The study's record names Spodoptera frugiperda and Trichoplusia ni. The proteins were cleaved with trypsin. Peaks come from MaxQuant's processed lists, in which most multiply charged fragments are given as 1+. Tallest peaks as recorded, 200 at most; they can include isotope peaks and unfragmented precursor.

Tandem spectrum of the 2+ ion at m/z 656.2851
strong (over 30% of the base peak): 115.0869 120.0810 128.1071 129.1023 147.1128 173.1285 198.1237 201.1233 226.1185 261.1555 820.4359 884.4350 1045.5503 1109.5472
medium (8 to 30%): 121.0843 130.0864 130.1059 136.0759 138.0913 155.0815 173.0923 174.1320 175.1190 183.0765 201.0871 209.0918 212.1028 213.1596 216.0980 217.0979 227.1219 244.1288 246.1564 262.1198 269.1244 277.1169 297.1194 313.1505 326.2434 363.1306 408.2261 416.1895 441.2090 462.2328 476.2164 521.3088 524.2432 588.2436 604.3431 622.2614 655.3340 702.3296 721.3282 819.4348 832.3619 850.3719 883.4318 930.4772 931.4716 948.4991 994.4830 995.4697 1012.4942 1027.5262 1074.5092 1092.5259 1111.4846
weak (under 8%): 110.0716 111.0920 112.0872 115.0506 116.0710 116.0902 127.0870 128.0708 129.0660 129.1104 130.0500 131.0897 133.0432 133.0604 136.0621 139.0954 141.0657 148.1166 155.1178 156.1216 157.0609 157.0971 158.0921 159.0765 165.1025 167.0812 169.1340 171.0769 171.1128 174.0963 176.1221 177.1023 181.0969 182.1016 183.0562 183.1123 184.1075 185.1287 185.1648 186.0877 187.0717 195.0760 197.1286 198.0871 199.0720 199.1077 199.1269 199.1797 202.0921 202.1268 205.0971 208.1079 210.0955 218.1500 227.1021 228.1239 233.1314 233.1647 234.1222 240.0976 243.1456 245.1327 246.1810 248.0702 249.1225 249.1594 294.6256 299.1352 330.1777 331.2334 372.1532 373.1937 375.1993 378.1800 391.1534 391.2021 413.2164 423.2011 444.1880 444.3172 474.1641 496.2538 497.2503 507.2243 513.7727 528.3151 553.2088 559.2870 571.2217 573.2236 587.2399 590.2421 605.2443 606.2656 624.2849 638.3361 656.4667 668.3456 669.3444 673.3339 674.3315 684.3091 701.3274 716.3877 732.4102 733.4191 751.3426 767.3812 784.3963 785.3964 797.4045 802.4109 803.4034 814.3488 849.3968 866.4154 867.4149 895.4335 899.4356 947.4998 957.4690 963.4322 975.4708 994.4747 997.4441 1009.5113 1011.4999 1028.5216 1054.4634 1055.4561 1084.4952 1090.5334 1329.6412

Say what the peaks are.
[(175.1190, "y1"), (375.1993, "y3"), (462.2328, "y4"), (622.2614, "y5"), (721.3282, "y6"), (850.3719, "y7"), (997.4441, "y8"), (1054.4634, "y9"), (1111.4846, "y10"), (201.0871, "b2"), (158.0921, "y1-NH3"), (832.3619, "y7-H2O"), (183.0765, "b2-H2O"), (240.0976, "b3-H2O"), (297.1194, "b4-H2O"), (444.1880, "b5-H2O"), (173.0923, "a2"), (112.0872, "immonium R-NH3"), (120.0810, "immonium F"), (133.0432, "immonium C(cam)"), (121.0843, "immonium F iso1"), (174.0963, "a2 iso1"), (176.1221, "y1 iso1"), (202.0921, "b2 iso1")]

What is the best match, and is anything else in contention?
{"EAGGFEVC[Carbamidomethyl]SAER": "almost certain, 99%"}